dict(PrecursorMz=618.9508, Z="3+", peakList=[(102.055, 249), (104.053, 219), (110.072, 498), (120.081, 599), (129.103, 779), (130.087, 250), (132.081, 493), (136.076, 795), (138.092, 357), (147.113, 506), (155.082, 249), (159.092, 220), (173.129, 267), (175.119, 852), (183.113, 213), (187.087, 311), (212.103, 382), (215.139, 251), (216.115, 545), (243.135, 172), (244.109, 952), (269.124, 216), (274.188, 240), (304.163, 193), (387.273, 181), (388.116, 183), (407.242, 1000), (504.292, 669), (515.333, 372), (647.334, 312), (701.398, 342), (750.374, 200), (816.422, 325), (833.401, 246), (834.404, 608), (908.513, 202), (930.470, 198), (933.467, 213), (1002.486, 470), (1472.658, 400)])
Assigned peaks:
m/z 175.119: y1 +R
m/z 274.188: y2 +V
m/z 387.273: y3 +L
m/z 515.333: y4 +Q
m/z 701.398: y6 +GE
m/z 816.422: y7 +D
m/z 930.470: y8 +N
m/z 244.109: b2 +GW
m/z 216.115: a2
m/z 102.055: immonium E
m/z 104.053: immonium M
m/z 136.076: immonium Y
m/z 159.092: immonium W
Candidate sequences:
#1 GWLEEM[Oxidation]YNDGEQLVR: 99%
Elemental formula: C80H119N21O28S | Calculated mass: 1853.8254 Da | Intensity explained: 35% | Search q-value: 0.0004 | Protein's organism: Bacillus subtilis | Measured neutral mass: 1853.831 Da | Order taken from the database: G1-W2, L3-Y7, G10-E11

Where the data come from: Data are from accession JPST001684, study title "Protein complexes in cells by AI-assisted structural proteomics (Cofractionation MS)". Species of origin: Bacillus subtilis subsp. subtilis str. 168. Recorded for this sample: strain: 168. Enzyme: trypsin. Recorded on Q Exactive.